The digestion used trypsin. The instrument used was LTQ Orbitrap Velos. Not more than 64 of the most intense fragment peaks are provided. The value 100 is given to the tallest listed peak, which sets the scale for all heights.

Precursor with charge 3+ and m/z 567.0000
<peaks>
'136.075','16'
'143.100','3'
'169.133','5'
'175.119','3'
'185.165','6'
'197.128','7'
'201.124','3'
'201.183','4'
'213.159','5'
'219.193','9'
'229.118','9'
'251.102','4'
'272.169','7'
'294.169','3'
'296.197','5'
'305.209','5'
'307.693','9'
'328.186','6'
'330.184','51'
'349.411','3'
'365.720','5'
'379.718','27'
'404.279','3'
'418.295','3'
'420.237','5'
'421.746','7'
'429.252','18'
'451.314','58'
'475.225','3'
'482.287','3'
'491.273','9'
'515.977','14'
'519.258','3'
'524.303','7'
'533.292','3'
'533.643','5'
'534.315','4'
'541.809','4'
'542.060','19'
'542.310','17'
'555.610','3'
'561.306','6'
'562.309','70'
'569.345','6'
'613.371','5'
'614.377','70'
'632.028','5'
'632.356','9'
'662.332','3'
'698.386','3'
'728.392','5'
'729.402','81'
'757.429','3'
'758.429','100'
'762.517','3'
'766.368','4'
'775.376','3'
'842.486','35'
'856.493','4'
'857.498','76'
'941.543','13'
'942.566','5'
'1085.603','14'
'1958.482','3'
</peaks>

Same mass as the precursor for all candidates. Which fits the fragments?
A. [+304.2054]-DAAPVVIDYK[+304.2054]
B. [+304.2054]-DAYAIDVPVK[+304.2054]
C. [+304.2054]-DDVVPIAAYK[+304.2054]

Answer: A, [+304.2054]-DAAPVVIDYK[+304.2054]. Count the b and y ions that match: 13 for A, 3 for B and 5 for C.

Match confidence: 0.99
Annotated peaks: 136.08 -> Imm-Y; 169.13 -> int(PV-CO); 185.17 -> int(VI-CO); 197.13 -> int(PV); 201.12 -> int(ID-CO); 213.16 -> int(VI); 229.12 -> int(ID); 296.20 -> int(PVV); 305.21 -> cleaved tag; 307.69 -> y2(2+); 328.19 -> int(VID); 420.24 -> b1; 421.75 -> y4(2+); 451.31 -> y1; 491.27 -> b2; 524.30 -> int(PVVID); 534.32 -> a3; 562.31 -> b3; 569.35 -> y7(2+); 614.38 -> y2; 729.40 -> y3; 758.43 -> b5; 842.49 -> y4; 857.50 -> b6; 1085.60 -> b8